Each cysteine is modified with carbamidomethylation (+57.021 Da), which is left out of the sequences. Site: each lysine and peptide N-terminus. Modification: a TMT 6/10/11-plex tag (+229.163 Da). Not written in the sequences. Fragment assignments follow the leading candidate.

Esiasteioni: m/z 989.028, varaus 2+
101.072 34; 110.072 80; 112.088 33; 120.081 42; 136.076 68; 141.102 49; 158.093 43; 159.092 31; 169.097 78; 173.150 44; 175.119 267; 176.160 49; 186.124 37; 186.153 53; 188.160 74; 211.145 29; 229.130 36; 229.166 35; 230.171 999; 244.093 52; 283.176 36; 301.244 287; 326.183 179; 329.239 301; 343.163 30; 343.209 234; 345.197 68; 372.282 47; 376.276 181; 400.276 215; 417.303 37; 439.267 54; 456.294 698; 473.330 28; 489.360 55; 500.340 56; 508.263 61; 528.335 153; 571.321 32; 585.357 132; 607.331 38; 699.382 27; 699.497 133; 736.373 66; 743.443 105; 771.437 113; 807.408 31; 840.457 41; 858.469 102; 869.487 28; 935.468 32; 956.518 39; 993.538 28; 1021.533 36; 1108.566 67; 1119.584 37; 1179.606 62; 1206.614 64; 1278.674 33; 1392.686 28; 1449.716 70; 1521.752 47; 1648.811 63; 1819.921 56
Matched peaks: 101.072 imm. Q, 112.088 imm. R-NH3, 136.076 imm. Y, 141.102 internal PA-CO, 158.093 y1-NH3, 159.092 imm. W, 169.097 internal PA, 175.119 y1, 211.145 internal IP, 229.130 y2-NH3, 230.171 cleaved tag, 244.093 internal QD, 301.244 a1, 326.183 y3-NH3, 329.239 b1, 343.163 internal VQD, 343.209 y3, 372.282 a2, 400.276 b2, 439.267 y4-NH3, 456.294 y4, 500.340 a3, 528.335 b3, 571.321 y5, 585.357 b4, 699.382 y6, 743.443 a5, 771.437 b5, 840.457 b6-H2O, 858.469 b6, 869.487 y8, 956.518 y9, 993.538 a7, 1021.533 b7, 1108.566 b8, 1119.584 y10, 1179.606 b9, 1206.614 y11, 1278.674 b10, 1392.686 y12, 1449.716 y13, 1521.752 b12, 1648.811 y15
Rank 1: VAQGWSYSAVQDIPAR [0.99]
Modifications: only the fixed ones; Elemental formula: C86[13C]4H138N23[15N]O26; Monoisotopic mass: 1976.0319 Da; Share of listed intensity explained: 81%; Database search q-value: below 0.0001; Source protein: Ryanodine receptor 1 (Ryr1, E9PZQ0); Taxon: Mus musculus; Order not fixed by the main ion series: P14-A15

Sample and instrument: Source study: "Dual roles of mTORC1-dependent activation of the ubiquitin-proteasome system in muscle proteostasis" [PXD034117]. The sample originates from Mus musculus. The sample: material: skeletal muscle. Digestion protease: trypsin. For these measurements the instrument was Q Exactive HF.